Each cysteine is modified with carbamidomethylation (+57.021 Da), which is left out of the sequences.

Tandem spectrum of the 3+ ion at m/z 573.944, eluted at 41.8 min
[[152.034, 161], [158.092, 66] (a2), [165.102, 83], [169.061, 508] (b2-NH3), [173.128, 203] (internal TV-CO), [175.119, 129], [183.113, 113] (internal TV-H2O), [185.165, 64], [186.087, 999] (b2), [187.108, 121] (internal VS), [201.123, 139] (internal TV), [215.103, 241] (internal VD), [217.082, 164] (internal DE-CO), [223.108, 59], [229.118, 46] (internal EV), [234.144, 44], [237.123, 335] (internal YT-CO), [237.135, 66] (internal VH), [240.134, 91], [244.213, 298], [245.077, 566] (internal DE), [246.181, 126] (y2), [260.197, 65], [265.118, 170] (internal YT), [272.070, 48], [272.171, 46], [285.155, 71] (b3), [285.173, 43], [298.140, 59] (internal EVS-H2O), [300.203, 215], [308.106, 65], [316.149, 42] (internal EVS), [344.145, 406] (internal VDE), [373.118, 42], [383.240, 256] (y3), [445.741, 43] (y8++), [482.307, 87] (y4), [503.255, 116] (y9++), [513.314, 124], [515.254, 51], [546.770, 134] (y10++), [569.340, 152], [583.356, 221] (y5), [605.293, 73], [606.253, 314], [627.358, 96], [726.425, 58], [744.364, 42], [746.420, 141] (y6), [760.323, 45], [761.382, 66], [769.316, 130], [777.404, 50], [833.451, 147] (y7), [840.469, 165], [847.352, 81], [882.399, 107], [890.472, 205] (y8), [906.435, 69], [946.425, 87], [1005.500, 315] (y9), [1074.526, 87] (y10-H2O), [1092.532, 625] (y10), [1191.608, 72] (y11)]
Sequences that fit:
1. GQVDEVSN[Deamidated]GSYTVHVK (high, 99%)
Mods: deamidation on N8 | Elemental formula: C73H114N20O28 | Calculated monoisotopic mass: 1718.8111 Da | Intensity explained: 69% | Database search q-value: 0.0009 | Protein's organism: Entamoeba histolytica | Stretches of unproven order: G1-Q2, D4-E5, V15-K16

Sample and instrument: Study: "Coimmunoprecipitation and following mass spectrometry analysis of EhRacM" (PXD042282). The origin of the sample is Entamoeba histolytica HM-1:IMSS. The sample: strain: HM-1:IMSS; material: trophozoites; genotype: empty vector (pEhEx-HA mock); treatment: DSP crosslinking; medium: BIS medium; extract: anti-HA co-immunoprecipitation eluate. The sample was digested using trypsin. Measurements were performed with Orbitrap Fusion Lumos as the instrument.